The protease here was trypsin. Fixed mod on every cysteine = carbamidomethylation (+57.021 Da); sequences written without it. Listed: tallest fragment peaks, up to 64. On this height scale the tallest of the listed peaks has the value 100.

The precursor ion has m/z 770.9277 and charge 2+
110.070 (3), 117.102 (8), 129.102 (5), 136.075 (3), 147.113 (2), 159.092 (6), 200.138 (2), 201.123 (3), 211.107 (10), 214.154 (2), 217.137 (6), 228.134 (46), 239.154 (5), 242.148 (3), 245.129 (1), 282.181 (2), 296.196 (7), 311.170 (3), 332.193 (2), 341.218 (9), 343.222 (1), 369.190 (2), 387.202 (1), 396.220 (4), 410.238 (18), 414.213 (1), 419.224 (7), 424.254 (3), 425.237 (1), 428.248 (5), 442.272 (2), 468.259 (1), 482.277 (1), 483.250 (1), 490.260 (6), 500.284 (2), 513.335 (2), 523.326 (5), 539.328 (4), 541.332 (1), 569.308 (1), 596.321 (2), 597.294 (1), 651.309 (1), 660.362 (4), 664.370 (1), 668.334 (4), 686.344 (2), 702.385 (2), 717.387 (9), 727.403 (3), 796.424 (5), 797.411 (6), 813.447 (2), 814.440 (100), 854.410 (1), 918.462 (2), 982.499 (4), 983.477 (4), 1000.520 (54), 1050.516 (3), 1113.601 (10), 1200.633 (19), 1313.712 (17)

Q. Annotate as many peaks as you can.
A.
m/z 814.440: y9
m/z 1000.520: y10
m/z 228.134: b2
m/z 1200.633: y12
m/z 410.238: b4-H2O
m/z 1313.712: y13
m/z 1113.601: y11
m/z 211.107: b2-NH3
m/z 717.387: y8
m/z 341.218: b3
m/z 419.224: y4
m/z 159.092: imm. W
m/z 797.411: y9-NH3
m/z 490.260: y5
m/z 523.326: b5-H2O
m/z 129.102: y1-H2O
m/z 428.248: b4
m/z 796.424: y9-H2O
m/z 660.362: y7
m/z 982.499: y10-H2O
m/z 396.220: int PGGLA
m/z 201.123: y2-NH3
m/z 727.403: b6
m/z 242.148: int QL
m/z 332.193: y3
m/z 200.138: a2
m/z 214.154: int QL-CO
m/z 369.190: int SIW-H2O
m/z 500.284: int LSIW
m/z 147.113: y1
m/z 513.335: a5
m/z 387.202: int SIW
m/z 541.332: b5

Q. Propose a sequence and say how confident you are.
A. VQLSIWPGGLASNAK
Assignment confidence: very high

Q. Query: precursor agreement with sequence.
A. Calculated m/z 770.9277 implies an error of -0.1 ppm.

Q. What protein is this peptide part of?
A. Crh-like protein (SMACR_02041, A0A8S8ZWP6), residues 251 to 265.

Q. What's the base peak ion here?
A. That's y9 at m/z 814.440, in other words the last 9 residues (PGGLASNAK), charge 1+.